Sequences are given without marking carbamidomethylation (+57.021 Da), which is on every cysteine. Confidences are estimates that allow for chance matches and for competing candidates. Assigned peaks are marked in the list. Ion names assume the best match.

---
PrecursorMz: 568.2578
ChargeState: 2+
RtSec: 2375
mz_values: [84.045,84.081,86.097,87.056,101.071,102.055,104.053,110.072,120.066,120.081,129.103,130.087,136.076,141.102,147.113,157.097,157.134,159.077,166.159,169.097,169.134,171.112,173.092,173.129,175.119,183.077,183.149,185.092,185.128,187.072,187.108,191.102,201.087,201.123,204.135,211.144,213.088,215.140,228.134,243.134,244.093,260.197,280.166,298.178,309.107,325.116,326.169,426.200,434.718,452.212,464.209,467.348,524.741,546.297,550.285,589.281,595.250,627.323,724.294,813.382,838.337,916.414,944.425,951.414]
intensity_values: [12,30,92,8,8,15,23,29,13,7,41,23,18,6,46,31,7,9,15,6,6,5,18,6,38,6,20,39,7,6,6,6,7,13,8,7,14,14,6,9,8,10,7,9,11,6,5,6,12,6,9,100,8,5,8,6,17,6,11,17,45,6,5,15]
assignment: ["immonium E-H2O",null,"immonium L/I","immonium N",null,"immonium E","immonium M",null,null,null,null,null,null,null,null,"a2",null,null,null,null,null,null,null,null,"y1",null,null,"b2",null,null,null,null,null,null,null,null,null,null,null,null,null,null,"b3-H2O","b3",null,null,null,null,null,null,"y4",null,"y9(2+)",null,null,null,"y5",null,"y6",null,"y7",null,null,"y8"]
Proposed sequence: SPINEMSSDR
Assignment confidence: 0.99
Modifications: none | Molecular formula: C44H74N14O19S | Precursor mass error: +3.1 ppm | Backbone bonds with an ion: 7 of 9 | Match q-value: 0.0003 | Taxon: Caenorhabditis elegans | Measured neutral mass: 1134.501 Da

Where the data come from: Species in the dataset: Caenorhabditis elegans and Homo sapiens. Digestion of the proteins employed trypsin. Fragmentation by HCD; spectra measured on Q Exactive HF.